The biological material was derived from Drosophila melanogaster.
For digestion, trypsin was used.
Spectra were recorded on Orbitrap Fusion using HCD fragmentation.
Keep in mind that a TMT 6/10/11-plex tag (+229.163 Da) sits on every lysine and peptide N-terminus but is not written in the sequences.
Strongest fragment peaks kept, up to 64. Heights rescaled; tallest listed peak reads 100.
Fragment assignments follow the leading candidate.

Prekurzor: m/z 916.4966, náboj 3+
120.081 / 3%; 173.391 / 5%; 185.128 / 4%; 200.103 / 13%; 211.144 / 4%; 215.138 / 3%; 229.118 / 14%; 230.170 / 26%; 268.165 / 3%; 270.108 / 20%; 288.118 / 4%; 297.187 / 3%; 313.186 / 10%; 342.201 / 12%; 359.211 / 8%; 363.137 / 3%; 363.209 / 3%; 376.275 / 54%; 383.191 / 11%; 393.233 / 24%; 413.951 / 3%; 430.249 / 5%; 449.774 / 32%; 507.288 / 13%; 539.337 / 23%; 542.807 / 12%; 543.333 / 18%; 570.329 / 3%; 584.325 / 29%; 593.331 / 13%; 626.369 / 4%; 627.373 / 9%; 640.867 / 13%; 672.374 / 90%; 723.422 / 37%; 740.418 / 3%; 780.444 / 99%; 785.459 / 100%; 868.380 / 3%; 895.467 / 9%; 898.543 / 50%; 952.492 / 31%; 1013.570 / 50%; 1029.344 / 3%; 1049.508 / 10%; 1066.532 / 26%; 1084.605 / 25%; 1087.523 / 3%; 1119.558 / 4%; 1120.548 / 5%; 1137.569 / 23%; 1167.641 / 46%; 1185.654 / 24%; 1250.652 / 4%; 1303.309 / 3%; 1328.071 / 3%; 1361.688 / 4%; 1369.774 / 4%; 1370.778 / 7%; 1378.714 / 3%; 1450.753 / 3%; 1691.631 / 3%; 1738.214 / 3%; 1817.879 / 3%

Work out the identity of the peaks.
y1: 376.275
y2: 539.337
y3: 626.369
y4: 723.422
y5: 780.444
y6: 895.467
y7: 952.492
y8: 1066.532
y9: 1137.569
y10: 1250.652
y11: 1378.714
b1: 359.211
b2: 430.249
b3: 543.333
b4: 672.374
b5: 785.459
b6: 898.543
b7: 1013.570
b8: 1084.605
b9: 1185.654
b11: 1369.774
y8-NH3: 1049.508
y9-H2O: 1119.558
y9-NH3: 1120.548
y11-NH3: 1361.688
b9-H2O: 1167.641
AL internal: 185.128
AQ internal: 200.103
TL internal: 215.138
LD internal: 229.118
DGP internal: 270.108
DAT internal: 288.118
LAQ internal: 313.186
LLD internal: 342.201
intact tag: 230.170
b11 iso1: 1370.778

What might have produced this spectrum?
EALELLDATLAQLANGDGPSYK
How sure: 0.99
Could also be: -

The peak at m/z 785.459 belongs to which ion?
Peak m/z 785.459 -> b5: the first 5 residues (EALEL), charge 1+.